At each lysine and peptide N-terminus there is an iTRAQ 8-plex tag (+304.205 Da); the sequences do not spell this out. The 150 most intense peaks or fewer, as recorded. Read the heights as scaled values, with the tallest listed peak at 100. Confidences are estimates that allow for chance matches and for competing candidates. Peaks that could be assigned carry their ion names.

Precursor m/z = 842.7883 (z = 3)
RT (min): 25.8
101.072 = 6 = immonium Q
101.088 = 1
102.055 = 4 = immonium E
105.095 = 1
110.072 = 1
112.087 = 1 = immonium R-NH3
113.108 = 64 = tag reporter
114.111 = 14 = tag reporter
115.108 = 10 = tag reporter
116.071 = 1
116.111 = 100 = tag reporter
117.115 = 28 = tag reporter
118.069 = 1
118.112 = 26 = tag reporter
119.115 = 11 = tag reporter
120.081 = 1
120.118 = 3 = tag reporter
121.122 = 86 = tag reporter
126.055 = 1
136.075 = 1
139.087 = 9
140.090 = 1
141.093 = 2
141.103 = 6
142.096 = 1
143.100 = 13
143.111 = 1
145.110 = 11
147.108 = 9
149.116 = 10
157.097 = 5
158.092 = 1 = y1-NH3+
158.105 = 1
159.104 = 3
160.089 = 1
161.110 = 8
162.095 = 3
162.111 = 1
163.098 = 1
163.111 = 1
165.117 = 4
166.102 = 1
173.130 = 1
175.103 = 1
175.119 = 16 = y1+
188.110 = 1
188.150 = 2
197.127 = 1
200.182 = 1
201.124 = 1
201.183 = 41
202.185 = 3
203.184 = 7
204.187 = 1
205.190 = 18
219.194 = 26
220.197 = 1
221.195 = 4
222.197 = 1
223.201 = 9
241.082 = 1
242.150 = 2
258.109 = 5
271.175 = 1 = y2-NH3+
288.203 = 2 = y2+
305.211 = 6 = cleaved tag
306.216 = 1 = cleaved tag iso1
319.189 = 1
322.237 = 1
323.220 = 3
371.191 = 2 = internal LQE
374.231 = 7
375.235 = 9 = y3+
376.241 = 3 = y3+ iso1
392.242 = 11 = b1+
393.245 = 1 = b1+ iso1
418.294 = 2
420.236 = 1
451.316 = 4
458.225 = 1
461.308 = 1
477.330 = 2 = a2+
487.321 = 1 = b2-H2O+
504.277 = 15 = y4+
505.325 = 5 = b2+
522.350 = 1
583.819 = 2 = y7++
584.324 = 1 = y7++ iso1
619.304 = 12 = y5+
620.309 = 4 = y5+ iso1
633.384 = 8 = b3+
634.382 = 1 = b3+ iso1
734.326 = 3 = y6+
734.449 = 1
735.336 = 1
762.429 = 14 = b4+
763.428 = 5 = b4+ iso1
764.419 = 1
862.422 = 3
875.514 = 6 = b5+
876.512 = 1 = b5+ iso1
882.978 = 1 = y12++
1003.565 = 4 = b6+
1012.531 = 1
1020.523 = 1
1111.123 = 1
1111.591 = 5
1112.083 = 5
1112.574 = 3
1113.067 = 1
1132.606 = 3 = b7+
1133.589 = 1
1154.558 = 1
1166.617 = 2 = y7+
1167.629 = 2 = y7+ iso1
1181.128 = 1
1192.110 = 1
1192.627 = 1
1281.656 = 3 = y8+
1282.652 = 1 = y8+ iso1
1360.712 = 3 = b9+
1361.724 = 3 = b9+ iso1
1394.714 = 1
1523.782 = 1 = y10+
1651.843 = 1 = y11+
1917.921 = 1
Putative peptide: SLQEIQELDKDDESLR
Estimated probability: 99%
Mods: only the fixed ones; Elemental formula: C93[13C]14H180N28[15N]2O39; Monoisotopic mass: 2525.3434 Da; Share of listed intensity explained: 65%; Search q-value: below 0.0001; Species: Acanthochromis polyacanthus; Order taken from the database: none

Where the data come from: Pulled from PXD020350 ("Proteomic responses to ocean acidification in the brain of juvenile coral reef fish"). Origin (species): Acanthochromis polyacanthus. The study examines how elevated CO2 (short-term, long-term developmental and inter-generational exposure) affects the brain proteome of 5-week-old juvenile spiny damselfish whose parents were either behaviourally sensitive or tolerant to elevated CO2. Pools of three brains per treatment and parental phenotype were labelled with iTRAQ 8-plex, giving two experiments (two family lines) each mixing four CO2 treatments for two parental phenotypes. The protein sample was treated with trypsin for digestion. Tandem mass spectra were obtained on Q Exactive HF.